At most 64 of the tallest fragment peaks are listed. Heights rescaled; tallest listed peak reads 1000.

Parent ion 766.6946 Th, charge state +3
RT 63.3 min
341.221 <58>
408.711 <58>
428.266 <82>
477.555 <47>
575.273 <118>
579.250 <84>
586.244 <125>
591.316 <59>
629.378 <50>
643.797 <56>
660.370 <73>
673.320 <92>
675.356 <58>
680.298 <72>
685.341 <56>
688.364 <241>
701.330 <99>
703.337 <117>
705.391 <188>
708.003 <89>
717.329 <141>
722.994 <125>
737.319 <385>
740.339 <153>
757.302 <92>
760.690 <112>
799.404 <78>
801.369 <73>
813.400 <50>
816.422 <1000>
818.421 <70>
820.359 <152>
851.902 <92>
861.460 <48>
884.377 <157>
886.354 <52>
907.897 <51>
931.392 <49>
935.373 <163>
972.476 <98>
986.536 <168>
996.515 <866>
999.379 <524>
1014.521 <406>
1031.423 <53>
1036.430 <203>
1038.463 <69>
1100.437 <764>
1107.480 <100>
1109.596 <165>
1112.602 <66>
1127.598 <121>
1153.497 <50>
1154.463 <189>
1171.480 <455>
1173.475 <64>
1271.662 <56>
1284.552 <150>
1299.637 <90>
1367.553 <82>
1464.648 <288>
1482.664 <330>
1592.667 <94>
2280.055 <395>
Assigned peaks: y4 579.250; y5 680.298; y6 737.319; y7 884.377; y8 999.379; y9 1100.437; y10 1171.480; y10 2+ 586.244; y11 1284.552; y13 1482.664; b7 688.364; b8 816.422; b10 1014.521; b11 1127.598; y6-CH4SO 673.320; y7-CH4SO 820.359; y9-CH4SO 1036.430; y10-NH3 1154.463; y13-H2O 1464.648; b8-NH3 799.404; b10-H2O 996.515; b11-H2O 1109.596; a7 660.370; precursor-H2O 3+ 760.690
Sequence: IPSAVGYQPTLATDM(ox)GTM(ox)QER (confidence 99%)
Mods: oxidation on M15 and oxidation on M18 | Explained intensity: 66% | Bond coverage: 10 of 20 | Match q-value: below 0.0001 | Organism: Homo sapiens | Precursor neutral mass: 2297.062 Da

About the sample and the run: Taxon: Homo sapiens. Recorded for this sample: material: esophageal biopsy. The digestion used trypsin. Spectra were acquired on timsTOF Pro 2.